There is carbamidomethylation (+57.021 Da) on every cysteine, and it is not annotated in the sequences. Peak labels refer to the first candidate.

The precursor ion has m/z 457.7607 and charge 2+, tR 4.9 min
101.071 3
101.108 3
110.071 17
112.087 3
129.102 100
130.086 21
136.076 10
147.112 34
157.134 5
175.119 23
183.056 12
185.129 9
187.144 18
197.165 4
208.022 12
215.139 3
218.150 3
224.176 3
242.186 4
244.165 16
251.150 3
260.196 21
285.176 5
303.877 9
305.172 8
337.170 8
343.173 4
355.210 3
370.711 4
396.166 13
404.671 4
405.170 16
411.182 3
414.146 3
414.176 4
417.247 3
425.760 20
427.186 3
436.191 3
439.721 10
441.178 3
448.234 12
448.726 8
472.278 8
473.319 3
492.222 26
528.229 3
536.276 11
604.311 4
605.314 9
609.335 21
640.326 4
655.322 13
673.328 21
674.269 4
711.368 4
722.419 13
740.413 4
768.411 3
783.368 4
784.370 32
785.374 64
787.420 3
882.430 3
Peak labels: a1 at 101.108; H immonium at 110.071; y1-H2O at 129.102; y1-NH3 at 130.086; y1 at 147.112; b2-H2O at 224.176; b2 at 242.186; y2 at 260.196; y5-CH4SO^2 at 305.172; y5^2 at 337.170; internal-HM(ox)E at 414.146; p-CH4SO^2 at 425.760; y4-CH4SO at 472.278; y4 at 536.276; y5-CH4SO at 609.335; b5 at 655.322; y5 at 673.328; y6-CH4SO at 722.419; a6 at 740.413; b6 at 768.411
Best hit: KLHM(ox)ELK
Est. probability: 0.95
Formula: C40H71N11O11S | Calculated mass: 913.5055 Da | Error: +1.4 ppm | Intensity explained: 46% | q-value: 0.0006 | Organism: Homo sapiens | Precursor neutral mass: 913.507 Da | Stretches of unproven order: K1-L2, M4-E5

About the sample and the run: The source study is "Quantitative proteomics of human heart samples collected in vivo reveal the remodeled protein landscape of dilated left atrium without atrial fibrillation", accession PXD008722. The sample is from Homo sapiens. Recorded for this sample: material: right atrium biopsy; clinical group: mitral valve regurgitation; fraction: 7. Digest: trypsin. Recorded with HCD fragmentation (instrument: Q Exactive).